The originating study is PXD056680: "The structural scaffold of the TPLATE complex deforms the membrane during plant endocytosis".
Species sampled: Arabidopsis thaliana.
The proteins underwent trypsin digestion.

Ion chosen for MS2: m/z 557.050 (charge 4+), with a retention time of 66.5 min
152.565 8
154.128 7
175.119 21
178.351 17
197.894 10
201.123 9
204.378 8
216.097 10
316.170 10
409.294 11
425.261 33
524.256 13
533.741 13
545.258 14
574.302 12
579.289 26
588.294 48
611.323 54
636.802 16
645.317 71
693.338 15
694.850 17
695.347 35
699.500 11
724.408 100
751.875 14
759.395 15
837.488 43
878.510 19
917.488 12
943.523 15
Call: LSHVH(+57.02)ISESQNVIIADHIR
Reliability: 0.30
Other contenders: LSH(+57.02)VHISESQNVIIADHIR (confidence 0.30); LSHVHISE(+57.02)SQNVIIADHIR (confidence 0.05); (+57.02)-LSHVHISESQNVIIADHIR (confidence 0.05)
Too few site-determining ions to place the modification firmly.
Measured neutral mass: 2224.171 Da
Peak labels, taking the likeliest candidate:
- 175.119: y1
- 201.123: b2
- 216.097: SQ internal
- 316.170: b5²⁺
- 425.261: y3
- 524.256: b9²⁺
- 579.289: b10-H2O²⁺
- 588.294: b10²⁺
- 611.323: y5
- 636.802: b11-NH3²⁺
- 645.317: b11²⁺
- 694.850: b12²⁺
- 724.408: y6
- 837.488: y7